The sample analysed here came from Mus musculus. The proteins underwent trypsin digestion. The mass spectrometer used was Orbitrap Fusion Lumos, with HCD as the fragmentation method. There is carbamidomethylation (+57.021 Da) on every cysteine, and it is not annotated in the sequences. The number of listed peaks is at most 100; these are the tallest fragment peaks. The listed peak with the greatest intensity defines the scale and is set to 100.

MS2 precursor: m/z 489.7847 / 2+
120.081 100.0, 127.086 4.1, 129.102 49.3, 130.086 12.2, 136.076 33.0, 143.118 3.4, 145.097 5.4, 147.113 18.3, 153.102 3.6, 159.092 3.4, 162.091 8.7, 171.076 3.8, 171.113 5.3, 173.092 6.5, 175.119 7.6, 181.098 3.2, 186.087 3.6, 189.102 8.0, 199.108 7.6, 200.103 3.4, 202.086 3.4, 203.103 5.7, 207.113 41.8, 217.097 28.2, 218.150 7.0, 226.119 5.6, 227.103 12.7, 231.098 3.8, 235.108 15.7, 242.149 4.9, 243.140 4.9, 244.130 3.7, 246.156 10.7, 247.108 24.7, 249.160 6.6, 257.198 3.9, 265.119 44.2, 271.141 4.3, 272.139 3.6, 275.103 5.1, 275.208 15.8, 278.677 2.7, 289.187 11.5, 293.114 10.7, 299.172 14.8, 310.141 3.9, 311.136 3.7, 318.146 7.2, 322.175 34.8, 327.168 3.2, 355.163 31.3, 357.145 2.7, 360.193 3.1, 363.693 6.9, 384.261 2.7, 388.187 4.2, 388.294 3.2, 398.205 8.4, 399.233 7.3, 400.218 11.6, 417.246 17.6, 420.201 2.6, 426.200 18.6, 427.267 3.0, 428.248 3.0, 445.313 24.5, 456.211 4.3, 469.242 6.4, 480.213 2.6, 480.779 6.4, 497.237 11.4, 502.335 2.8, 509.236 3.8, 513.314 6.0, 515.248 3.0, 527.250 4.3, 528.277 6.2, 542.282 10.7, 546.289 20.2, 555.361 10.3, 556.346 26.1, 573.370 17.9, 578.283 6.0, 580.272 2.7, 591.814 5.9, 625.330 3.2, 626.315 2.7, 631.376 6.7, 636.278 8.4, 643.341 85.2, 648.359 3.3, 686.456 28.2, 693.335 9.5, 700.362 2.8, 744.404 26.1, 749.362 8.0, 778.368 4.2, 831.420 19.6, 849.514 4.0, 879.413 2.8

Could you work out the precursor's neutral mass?
Subtract 1.00728 from the m/z and multiply the result by 2: 977.555 Da.

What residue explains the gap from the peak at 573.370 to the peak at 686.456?
The spacing comes out at 113.086. That corresponds to leucine or isoleucine (L/I), residue mass 113.084.

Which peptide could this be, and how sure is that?
EYIQGLKK
Posterior probability: 0.99

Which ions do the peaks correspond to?
147.11 [y1], 275.21 [y2], 388.29 [y3], 445.31 [y4], 573.37 [y5], 686.46 [y6], 849.51 [y7], 293.11 [b2], 129.10 [y1-H2O], 130.09 [y1-NH3], 257.20 [y2-H2O], 556.35 [y5-NH3], 278.68 [y5-NH3(2+)], 275.10 [b2-H2O], 388.19 [b3-H2O], 265.12 [a2], 480.78 [parent-H2O(2+)], 299.17 [int(IQG)], 427.27 [int(QGLK)], 136.08 [Imm-Y]

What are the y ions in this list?
y1, y2, y3, y4, y5, y6 and y7.

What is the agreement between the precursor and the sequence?
The m/z should be 489.7846 in theory, so the error is +0.3 ppm.